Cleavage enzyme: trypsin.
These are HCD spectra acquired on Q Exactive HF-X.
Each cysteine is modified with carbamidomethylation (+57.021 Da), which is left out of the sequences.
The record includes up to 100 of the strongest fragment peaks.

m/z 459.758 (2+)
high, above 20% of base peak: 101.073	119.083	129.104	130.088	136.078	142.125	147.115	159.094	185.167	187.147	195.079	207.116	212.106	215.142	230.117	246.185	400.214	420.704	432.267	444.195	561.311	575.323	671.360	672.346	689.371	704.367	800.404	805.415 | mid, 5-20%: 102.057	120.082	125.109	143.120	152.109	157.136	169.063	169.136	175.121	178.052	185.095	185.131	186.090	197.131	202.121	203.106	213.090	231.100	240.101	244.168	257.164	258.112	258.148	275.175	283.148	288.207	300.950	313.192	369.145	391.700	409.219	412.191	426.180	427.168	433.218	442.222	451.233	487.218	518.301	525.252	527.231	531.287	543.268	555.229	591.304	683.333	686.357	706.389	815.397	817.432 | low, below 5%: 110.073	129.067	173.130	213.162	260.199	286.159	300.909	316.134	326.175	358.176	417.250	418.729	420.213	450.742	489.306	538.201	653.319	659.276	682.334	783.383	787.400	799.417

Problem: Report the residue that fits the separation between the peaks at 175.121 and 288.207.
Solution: With a residue mass of 113.084, leucine or isoleucine (L/I) matches the gap of 113.086.

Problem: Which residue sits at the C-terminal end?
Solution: That is arginine (R).

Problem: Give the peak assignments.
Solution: 102.06 imm(E), 175.12 y1, 187.15 a2, 197.13 b2-H2O, 215.14 b2, 288.21 y2, 326.18 b3-H2O, 417.25 y3, 518.30 y4, 575.32 y5, 686.36 y6-H2O, 704.37 y6, 787.40 y7-H2O, 805.42 y7

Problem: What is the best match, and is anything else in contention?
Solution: LTEGTELR - strong
Probably mixed in: TQQEWVK (2+), giving 147.12 y1, 230.12 b2, 246.19 y2, 358.18 b3, 432.27 y3, 487.22 b4, 561.31 y4, 689.37 y5, 817.43 y6